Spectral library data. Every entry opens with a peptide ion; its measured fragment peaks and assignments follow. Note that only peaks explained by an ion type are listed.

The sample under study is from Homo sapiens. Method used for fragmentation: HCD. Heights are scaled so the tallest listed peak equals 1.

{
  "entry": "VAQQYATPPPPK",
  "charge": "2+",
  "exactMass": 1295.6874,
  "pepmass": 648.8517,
  "mzs": [129.103, 130.087, 136.076, 143.118, 147.113, 171.113, 195.113, 200.103, 226.155, 244.166, 257.124, 292.130, 299.171, 310.177, 323.209, 328.162, 341.219, 427.229, 438.272, 490.765, 535.325, 554.794, 636.375, 689.397, 707.410, 870.469, 998.524, 1109.563],
  "intensities": [0.17, 0.03, 0.09, 0.12, 0.06, 0.14, 0.03, 0.12, 0.08, 0.21, 0.13, 0.02, 0.12, 0.05, 0.17, 0.07, 0.62, 0.03, 0.43, 0.02, 1.00, 0.12, 0.17, 0.02, 0.20, 0.22, 0.10, 0.02],
  "label": ["y1-18", "y1-17", "immonium Y", "a2", "y1", "b2", "internal PP", "internal AQ", "y2-18", "y2", "internal QQ", "internal QY", "b3", "y6-17^2+", "y3-18", "internal AQQ", "y3", "b4", "y4", "y9-18^2+", "y5", "y10-18^2+", "y6", "y7-18", "y7", "y8", "y9", "y10-17"]
}
Estimated probability: 99%

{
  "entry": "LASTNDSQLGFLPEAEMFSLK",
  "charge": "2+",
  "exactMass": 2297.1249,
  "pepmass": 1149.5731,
  "mzs": [147.113, 185.129, 216.099, 227.103, 230.078, 260.198, 272.160, 298.141, 331.124, 347.230, 355.199, 418.158, 427.185, 494.299, 558.229, 584.268, 585.259, 602.281, 625.341, 671.303, 672.290, 705.291, 754.383, 799.356, 800.352, 817.371, 825.419, 912.440, 913.434, 930.452, 954.464, 1033.504, 1051.516, 1116.529, 1117.530, 1134.537, 1164.601, 1229.614, 1230.606, 1247.636, 1311.670, 1368.691, 1481.774, 1592.807, 1609.828, 1696.860, 1811.895],
  "intensities": [0.04, 0.04, 0.04, 0.03, 0.03, 0.03, 0.03, 0.05, 0.05, 0.12, 0.04, 0.10, 0.07, 0.12, 0.04, 0.03, 0.05, 0.07, 0.14, 0.04, 0.04, 0.07, 0.08, 0.06, 0.06, 0.09, 0.09, 0.04, 0.07, 0.07, 0.05, 0.04, 1.00, 0.03, 0.05, 0.04, 0.35, 0.03, 0.04, 0.04, 0.14, 0.53, 0.23, 0.04, 0.04, 0.06, 0.03],
  "label": ["y1", "b2", "internal TN", "internal PE", "internal ND", "y2", "b3", "internal PEA", "internal TND", "y3", "b4-18", "internal STND", "internal PEAE", "y4", "internal PEAEM", "b6-18", "b6-17", "b6", "y5", "b7-18", "b7-17", "internal PEAEMF", "y6", "b8-18", "b8-17", "b8", "y7", "b9-18", "b9-17", "b9", "y8", "y9-18", "y9", "b11-18", "b11-17", "b11", "y10", "b12-18", "b12-17", "b12", "y11", "y12", "y13", "y14-17", "y14", "y15", "y16"]
}
Estimated probability: 99%

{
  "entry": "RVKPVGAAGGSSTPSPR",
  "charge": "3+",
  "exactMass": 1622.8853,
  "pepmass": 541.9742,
  "mzs": [129.067, 169.135, 175.120, 197.130, 228.634, 254.152, 255.148, 256.179, 272.174, 290.702, 325.191, 354.732, 381.246, 384.274, 390.252, 418.763, 439.234, 447.274, 456.260, 481.785, 490.789, 525.302, 535.971, 552.402, 557.309, 580.400, 584.830, 637.422, 644.341, 680.463, 708.458, 731.374, 779.496, 788.395, 827.402, 836.518, 845.418, 893.541, 916.457, 987.492, 1044.519],
  "intensities": [0.08, 0.22, 0.05, 0.12, 0.09, 0.05, 0.07, 0.07, 0.07, 0.10, 0.05, 0.24, 0.15, 0.15, 0.25, 0.09, 0.06, 0.06, 0.69, 0.07, 0.12, 0.11, 0.23, 0.07, 0.22, 0.14, 0.06, 0.09, 0.36, 0.07, 0.17, 0.25, 0.07, 0.44, 0.06, 0.05, 1.00, 0.06, 0.43, 0.07, 0.17],
  "label": ["internal GA", "internal PV-28", "y1", "internal PV", "y4^2+", "internal PVG", "y2-17", "b2", "y2", "b5^2+", "internal PVGA", "b7^2+", "b8-18^2+", "b3", "b8^2+", "b9^2+", "y4-17", "b10^2+", "y4", "b11-18^2+", "b11^2+", "b12-18^2+", "precursor-18^3+", "a5", "y5", "b5", "b13^2+", "b6", "y6", "a7", "b7", "y7", "b8", "y8", "y9-18", "b9", "y9", "b10", "y10", "y11", "y12"]
}
Estimated probability: 99%